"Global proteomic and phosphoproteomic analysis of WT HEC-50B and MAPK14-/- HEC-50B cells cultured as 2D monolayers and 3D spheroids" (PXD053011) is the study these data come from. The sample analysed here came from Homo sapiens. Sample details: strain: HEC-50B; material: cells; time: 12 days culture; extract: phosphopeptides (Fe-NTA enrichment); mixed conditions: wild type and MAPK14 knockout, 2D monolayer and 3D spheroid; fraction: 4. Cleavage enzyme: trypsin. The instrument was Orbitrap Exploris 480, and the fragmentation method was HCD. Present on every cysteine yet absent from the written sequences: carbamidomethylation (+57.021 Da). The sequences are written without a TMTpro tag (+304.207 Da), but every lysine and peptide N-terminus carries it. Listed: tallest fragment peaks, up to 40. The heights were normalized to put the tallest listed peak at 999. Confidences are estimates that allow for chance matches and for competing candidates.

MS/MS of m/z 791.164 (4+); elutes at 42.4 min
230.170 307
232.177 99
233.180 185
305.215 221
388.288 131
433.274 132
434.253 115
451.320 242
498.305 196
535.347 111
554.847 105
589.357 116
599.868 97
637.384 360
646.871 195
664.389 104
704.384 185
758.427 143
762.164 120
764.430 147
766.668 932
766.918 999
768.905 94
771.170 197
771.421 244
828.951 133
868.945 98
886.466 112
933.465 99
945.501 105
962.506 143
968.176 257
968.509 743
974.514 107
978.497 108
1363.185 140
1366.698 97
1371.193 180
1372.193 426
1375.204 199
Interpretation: EKEIS(+79.97)DDEAEEEKGEK, very high, 99%
PTMs: phosphorylation on S5 | Explained intensity: 55% | Bonds covered: 11 of 15 | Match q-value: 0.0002 | Protein: Heat shock protein HSP 90-beta (HSP90AB1, P08238) | Protein positions: 222-237 | Species: Homo sapiens | Residues the ladder does not order: K2-E3, S5-D6, A9-E10, G14-E15
Fragment ions: 305.215 whole tag; 434.253 b1; 451.320 y1; 498.305 b3(2+); 535.347 y4(2+); 554.847 b4(2+); 589.357 b5-H3PO4(2+); 599.868 y5(2+); 637.384 y3; 646.871 b6-H3PO4(2+); 664.389 y6(2+); 704.384 b7-H3PO4(2+); 764.430 y8(2+); 766.668 parent-H3PO4(4+); 766.918 parent-H3PO4(4+) isotope; 768.905 b8-H3PO4(2+); 828.951 y9(2+); 868.945 b10-H3PO4(2+); 886.466 y10(2+); 933.465 b11-H3PO4(2+); 978.497 y12-H3PO4(2+)